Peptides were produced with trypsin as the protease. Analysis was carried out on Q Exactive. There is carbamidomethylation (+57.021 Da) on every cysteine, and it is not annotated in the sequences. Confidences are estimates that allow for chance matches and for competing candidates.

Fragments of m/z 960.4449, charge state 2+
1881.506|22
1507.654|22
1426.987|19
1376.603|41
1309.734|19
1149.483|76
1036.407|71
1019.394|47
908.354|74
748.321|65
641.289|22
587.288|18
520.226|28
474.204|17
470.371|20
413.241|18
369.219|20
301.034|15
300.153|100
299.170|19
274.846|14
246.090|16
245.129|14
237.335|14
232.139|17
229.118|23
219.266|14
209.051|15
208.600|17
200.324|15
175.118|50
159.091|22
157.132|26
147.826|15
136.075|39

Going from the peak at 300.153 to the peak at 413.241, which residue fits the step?
The gap comes to 113.088. The residue that fits is leucine or isoleucine (L/I), residue mass 113.084.

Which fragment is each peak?
175.118 -> y1 | 232.139 -> y2 | 520.226 -> y4 | 748.321 -> y6 | 908.354 -> y7 | 1036.407 -> y8 | 1149.483 -> y9 | 1376.603 -> y11 | 1507.654 -> y12 | 300.153 -> b3 | 413.241 -> b4 | 641.289 -> b6-NH3 | 157.132 -> a2 | 229.118 -> ID internal | 245.129 -> LM internal | 246.090 -> MN internal

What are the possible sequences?
1) AIDLMNLLQCPMCQGR	secure

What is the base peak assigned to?
The signal at m/z 300.153 corresponds to b3, namely the first 3 residues (AID), charge 1+.

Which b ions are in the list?
b3 and b4.